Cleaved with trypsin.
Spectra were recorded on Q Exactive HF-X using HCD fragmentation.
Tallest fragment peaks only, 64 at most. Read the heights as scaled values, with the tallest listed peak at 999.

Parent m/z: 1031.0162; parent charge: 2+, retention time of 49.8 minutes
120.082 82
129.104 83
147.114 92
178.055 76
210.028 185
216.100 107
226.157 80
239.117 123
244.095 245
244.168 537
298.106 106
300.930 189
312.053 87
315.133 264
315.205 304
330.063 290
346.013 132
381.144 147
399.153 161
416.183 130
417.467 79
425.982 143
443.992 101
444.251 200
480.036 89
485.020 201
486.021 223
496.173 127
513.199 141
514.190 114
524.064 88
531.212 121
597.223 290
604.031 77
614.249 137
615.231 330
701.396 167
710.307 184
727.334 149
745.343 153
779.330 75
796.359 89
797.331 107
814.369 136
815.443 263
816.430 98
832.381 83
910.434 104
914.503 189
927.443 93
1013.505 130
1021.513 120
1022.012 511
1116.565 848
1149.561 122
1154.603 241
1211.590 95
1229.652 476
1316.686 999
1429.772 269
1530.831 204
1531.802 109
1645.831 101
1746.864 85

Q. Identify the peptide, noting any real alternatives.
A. QDATDTLSLSDVNGSIEAPK, probability 0.99

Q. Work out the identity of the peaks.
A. 129.104 y1-H2O, 147.114 y1, 216.100 a2, 226.157 y2-H2O, 244.095 b2, 244.168 y2, 298.106 b3-NH3, 315.133 b3, 315.205 y3, 399.153 b4-NH3, 416.183 b4, 444.251 y4, 513.199 b5-H2O, 514.190 b5-NH3, 531.212 b5, 614.249 b6-H2O, 615.231 b6-NH3, 701.396 y7, 727.334 b7-H2O, 745.343 b7, 814.369 b8-H2O, 815.443 y8, 832.381 b8, 914.503 y9, 927.443 b9-H2O, 1022.012 precursor-H2O++, 1116.565 y11, 1229.652 y12, 1316.686 y13, 1429.772 y14, 1530.831 y15, 1645.831 y16

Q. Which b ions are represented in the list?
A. b2, b3, b4, b5, b7 and b8.